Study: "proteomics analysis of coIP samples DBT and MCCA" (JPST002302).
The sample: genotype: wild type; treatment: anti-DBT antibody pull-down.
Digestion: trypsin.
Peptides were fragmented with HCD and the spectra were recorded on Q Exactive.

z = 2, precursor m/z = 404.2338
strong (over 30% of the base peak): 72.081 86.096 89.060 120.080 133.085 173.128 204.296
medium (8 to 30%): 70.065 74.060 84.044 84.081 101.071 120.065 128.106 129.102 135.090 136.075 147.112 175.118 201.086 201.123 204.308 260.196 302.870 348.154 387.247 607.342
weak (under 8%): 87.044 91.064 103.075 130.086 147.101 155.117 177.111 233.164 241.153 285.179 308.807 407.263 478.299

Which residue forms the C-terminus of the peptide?
K, lysine.

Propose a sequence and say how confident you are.
TVEAFLK, 99%

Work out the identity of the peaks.
72.08 = V immonium, 74.06 = a_1, 84.04 = E-H2O immonium, 84.08 = K-NH3 immonium, 86.10 = L/I immonium, 120.08 = F immonium, 129.10 = y_1-H2O, 130.09 = y_1-NH3, 147.11 = y_1, 173.13 = a_2, 201.09 = int(EA), 201.12 = b_2, 260.20 = y_2, 348.15 = int(EAF), 407.26 = y_3, 478.30 = y_4, 607.34 = y_5

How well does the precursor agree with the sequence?
Calculation gives m/z 404.2342, hence an error of -0.9 ppm.

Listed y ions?
y1, y2, y3, y4 and y5.

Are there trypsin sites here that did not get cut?
Zero missed sites.